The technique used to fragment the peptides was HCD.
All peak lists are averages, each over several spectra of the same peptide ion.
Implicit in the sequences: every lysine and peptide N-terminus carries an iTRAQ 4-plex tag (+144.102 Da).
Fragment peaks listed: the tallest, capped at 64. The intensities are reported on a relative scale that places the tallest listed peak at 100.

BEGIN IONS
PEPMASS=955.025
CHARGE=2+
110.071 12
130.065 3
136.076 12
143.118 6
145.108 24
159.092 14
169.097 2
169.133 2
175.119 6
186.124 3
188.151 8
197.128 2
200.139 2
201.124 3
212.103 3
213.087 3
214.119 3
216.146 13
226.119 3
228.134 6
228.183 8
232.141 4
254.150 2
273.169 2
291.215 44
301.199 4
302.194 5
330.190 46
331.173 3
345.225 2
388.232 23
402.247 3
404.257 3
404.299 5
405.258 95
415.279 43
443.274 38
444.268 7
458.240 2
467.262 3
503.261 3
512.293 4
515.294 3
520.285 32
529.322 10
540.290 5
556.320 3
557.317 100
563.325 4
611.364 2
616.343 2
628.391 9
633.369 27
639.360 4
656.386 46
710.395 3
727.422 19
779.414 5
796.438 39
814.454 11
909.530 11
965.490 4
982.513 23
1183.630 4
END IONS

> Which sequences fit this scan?
- ANINVASIWYLDNK, 99%

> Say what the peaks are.
Y immonium = 136.076, intact tag = 145.108, W immonium = 159.092, NV-CO internal = 186.124, a1 = 188.151, NI-CO internal = 200.139, SI internal = 201.124, NV internal = 214.119, b1 = 216.146, NI internal = 228.134, y1 = 291.215, a2 = 302.194, b2 = 330.190, y2-NH3 = 388.232, y2 = 405.258, a3 = 415.279, b3 = 443.274, ASIW internal = 458.240, y3-NH3 = 503.261, y3 = 520.285, a4 = 529.322, b4-NH3 = 540.290, b4 = 557.317, y4-NH3 = 616.343, a5 = 628.391, y4 = 633.369, b5-NH3 = 639.360, b5 = 656.386, b6-NH3 = 710.395, b6 = 727.422, y5-NH3 = 779.414, y5 = 796.438, b7 = 814.454, b8-H2O = 909.530, y6-NH3 = 965.490, y6 = 982.513

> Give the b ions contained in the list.
b1, b2, b3, b4, b5, b6 and b7.

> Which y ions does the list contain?
y1, y2, y3, y4, y5 and y6.